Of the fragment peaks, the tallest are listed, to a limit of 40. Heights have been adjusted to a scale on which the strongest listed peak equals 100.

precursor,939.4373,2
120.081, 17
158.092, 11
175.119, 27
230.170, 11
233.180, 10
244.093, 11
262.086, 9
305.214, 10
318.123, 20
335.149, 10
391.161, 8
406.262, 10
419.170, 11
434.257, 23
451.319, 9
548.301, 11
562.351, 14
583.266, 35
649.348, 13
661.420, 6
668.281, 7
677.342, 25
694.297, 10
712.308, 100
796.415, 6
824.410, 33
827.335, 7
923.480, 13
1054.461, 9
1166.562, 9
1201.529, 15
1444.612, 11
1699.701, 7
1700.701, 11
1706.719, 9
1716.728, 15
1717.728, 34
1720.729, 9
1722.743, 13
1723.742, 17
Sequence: [TMTpro]-ENEFVQDEFTC[Carbamidomethyl]R 99%
Molecular formula: C74[13C]7H121N19[15N]2O28S
Monoisotopic mass: 1876.8586 Da
Error: +0.8 ppm
Share of listed intensity explained: 73%
Bonds covered: 10 of 11
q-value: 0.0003
From protein: Metabotropic glutamate receptor 1 (Grm1, P23385)
Residues: 552-563
Measured neutral mass: 1876.860 Da
Explained peaks: y5 = 712.308 | y4 = 583.266 | b4 = 824.410 | y1 = 175.119 | b3 = 677.342 | b1 = 434.257 | y2-NH3 = 318.123 | Imm-F = 120.081 | y9 = 1201.529 | b5 = 923.480 | a3 = 649.348 | y3-NH3 = 419.170 | y11 = 1444.612 | b2 = 548.301 | y1-NH3 = 158.092 | int(NE) = 244.093 | y5-H2O = 694.297 | a1 = 406.262 | tag ion = 305.214 | y2 = 335.149 | b7 = 1166.562 | int(TC[Carbamidomethyl]) = 262.086 | y8 = 1054.461 | int(NEF) = 391.161 | y6 = 827.335 | a4 = 796.415

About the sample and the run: The biological material was derived from Rattus norvegicus. Experimental condition: material: whole brain. Protein digestion was performed with trypsin. The measurements used Orbitrap Fusion as the mass spectrometer and HCD for fragmentation.